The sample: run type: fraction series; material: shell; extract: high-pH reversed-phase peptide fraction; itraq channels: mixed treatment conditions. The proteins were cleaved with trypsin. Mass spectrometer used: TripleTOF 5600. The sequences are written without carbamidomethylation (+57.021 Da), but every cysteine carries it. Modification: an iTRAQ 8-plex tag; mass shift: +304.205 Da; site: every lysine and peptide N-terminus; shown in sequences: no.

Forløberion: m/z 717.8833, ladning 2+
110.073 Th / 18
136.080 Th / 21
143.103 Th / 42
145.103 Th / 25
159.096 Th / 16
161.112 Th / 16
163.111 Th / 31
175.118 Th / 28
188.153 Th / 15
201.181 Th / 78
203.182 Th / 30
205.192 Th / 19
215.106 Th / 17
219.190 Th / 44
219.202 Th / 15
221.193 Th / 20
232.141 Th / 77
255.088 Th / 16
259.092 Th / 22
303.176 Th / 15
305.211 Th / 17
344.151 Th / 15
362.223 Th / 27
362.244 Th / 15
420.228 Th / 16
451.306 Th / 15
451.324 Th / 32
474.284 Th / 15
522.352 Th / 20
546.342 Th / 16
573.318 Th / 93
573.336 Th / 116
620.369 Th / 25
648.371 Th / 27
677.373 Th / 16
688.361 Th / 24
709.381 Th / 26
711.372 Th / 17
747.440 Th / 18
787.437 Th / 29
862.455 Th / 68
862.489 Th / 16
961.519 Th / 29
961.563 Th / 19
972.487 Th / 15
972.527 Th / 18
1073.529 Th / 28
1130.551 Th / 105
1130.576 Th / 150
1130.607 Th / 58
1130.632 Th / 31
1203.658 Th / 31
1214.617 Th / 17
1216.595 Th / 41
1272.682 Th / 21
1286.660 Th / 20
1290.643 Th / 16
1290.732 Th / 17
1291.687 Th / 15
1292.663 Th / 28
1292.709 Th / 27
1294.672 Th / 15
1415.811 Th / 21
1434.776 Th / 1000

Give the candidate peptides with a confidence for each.
GTNAVDVLEGR, confident, 99%

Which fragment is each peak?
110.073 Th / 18 unknown
136.080 Th / 21 unknown
143.103 Th / 42 unknown
145.103 Th / 25 unknown
159.096 Th / 16 unknown
161.112 Th / 16 unknown
163.111 Th / 31 unknown
175.118 Th / 28 y1
188.153 Th / 15 unknown
201.181 Th / 78 unknown
203.182 Th / 30 unknown
205.192 Th / 19 unknown
215.106 Th / 17 unknown
219.190 Th / 44 unknown
219.202 Th / 15 unknown
221.193 Th / 20 unknown
232.141 Th / 77 y2
255.088 Th / 16 unknown
259.092 Th / 22 unknown
303.176 Th / 15 unknown
305.211 Th / 17 intact tag
344.151 Th / 15 y3-NH3
362.223 Th / 27 unknown
362.244 Th / 15 unknown
420.228 Th / 16 unknown
451.306 Th / 15 unknown
451.324 Th / 32 unknown
474.284 Th / 15 unknown
522.352 Th / 20 unknown
546.342 Th / 16 unknown
573.318 Th / 93 unknown
573.336 Th / 116 y5
620.369 Th / 25 a4
648.371 Th / 27 b4
677.373 Th / 16 unknown
688.361 Th / 24 y6
709.381 Th / 26 prec-NH3 2+
711.372 Th / 17 unknown
747.440 Th / 18 b5
787.437 Th / 29 y7
862.455 Th / 68 b6
862.489 Th / 16 unknown
961.519 Th / 29 b7
961.563 Th / 19 unknown
972.487 Th / 15 unknown
972.527 Th / 18 y9
1073.529 Th / 28 unknown
1130.551 Th / 105 unknown
1130.576 Th / 150 unknown
1130.607 Th / 58 unknown
1130.632 Th / 31 unknown
1203.658 Th / 31 b9
1214.617 Th / 17 unknown
1216.595 Th / 41 unknown
1272.682 Th / 21 unknown
1286.660 Th / 20 unknown
1290.643 Th / 16 unknown
1290.732 Th / 17 unknown
1291.687 Th / 15 unknown
1292.663 Th / 28 unknown
1292.709 Th / 27 unknown
1294.672 Th / 15 unknown
1415.811 Th / 21 unknown
1434.776 Th / 1000 unknown

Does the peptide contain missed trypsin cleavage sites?
No missed cleavages.

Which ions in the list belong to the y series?
y1, y2, y5, y6, y7 and y9.

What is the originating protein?
Dynamin-related protein 1C (Ahy_B03g062456, A0A444ZU90), residues 219 to 229; it is shared, with other genes numbering 1.

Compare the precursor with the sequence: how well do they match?
Calculated m/z: 717.8963; error: -18.2 ppm.